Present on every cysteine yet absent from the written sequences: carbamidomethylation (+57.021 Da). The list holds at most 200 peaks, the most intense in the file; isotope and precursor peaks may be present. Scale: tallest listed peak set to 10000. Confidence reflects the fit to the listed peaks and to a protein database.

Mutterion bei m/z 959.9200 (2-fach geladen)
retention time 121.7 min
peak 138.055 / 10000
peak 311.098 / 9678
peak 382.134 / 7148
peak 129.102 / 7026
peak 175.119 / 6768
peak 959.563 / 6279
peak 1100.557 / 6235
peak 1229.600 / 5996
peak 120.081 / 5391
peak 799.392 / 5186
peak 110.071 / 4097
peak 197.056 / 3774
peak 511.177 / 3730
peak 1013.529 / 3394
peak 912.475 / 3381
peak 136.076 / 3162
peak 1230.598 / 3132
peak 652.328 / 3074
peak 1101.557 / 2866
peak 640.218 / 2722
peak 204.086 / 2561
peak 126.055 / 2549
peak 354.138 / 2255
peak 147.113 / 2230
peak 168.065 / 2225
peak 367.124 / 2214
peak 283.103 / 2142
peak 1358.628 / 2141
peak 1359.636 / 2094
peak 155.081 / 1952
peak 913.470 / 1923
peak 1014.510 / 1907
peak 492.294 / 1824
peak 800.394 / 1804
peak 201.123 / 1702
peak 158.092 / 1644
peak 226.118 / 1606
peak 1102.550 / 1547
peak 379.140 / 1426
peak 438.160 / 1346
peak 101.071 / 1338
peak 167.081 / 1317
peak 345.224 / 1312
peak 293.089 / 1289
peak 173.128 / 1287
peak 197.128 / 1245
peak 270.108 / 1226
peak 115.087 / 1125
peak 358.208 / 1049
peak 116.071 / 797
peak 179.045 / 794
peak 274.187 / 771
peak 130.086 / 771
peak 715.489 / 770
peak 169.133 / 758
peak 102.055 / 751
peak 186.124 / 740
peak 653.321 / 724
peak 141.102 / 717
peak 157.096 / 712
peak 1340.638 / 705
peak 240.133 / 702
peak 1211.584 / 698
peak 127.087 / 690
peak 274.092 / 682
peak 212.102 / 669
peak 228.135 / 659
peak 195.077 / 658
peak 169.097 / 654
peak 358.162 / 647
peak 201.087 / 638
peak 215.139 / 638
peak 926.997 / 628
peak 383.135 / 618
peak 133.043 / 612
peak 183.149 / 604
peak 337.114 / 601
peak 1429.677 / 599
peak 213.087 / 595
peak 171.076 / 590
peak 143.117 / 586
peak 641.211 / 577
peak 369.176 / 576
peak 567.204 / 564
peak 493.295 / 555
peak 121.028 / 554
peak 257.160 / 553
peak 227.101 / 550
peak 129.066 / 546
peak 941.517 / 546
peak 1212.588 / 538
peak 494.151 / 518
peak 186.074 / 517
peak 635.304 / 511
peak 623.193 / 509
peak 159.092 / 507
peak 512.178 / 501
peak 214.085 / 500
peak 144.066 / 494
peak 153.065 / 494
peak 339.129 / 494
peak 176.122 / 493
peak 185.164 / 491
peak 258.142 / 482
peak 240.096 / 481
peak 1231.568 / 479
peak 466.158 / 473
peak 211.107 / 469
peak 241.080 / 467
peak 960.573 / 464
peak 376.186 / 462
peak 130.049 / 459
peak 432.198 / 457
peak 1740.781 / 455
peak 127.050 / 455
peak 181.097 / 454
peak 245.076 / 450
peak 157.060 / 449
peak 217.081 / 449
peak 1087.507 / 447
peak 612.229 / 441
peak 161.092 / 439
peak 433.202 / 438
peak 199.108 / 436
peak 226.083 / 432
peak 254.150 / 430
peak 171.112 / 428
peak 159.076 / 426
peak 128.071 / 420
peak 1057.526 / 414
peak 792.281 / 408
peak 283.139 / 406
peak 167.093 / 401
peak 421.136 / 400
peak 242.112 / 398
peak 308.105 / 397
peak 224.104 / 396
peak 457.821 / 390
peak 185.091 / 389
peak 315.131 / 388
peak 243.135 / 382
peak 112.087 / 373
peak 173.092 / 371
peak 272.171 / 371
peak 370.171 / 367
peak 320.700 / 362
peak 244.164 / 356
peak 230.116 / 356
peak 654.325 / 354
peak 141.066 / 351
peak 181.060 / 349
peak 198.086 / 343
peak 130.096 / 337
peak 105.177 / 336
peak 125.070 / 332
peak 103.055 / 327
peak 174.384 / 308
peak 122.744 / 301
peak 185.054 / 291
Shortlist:
#1 [Acetyl]-M[Oxidation]EGNAEESTLFCFAVR, 0.99
Modified residues: acetylation on the N-terminus and oxidation on M1
Molecular formula: C81H123N21O29S2
Intensity explained: 32%
Backbone bonds with an ion: 12 of 15
Fragment annotation: E immonium 102.055, R-NH3 immonium 112.087, F immonium 120.081, C(cam) immonium 133.043, y1-NH3 158.092, y1 175.119, y1 isotope 176.122, y2-NH3 257.160, y2 274.187, int(NAE) 315.131, y3 345.224, int(CFA) 379.140, y4 492.294, y4 isotope 493.295, y5-NH3 635.304, y5 652.328, y6 799.392, y6 isotope 800.394, y7 912.475, y8 1013.529, y9 1100.557, y9 isotope 1101.557, y9 2nd isotope 1102.550, y10-H2O 1211.584, y10-H2O isotope 1212.588, y10 1229.600, y10 isotope 1230.598, y11-H2O 1340.638, y11 1358.628, y11 isotope 1359.636, y12 1429.677

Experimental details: Organism(s): Homo sapiens. The sample: strain: HUVEC (primary human umbilical vein endothelial cells); material: endothelial cells; treatment: interleukin 1-beta; extract: cytoplasmic fraction; method: Q Exactive, data-dependent acquisition, label-free. The peptides result from digestion with trypsin. The experiment used HCD for fragmentation.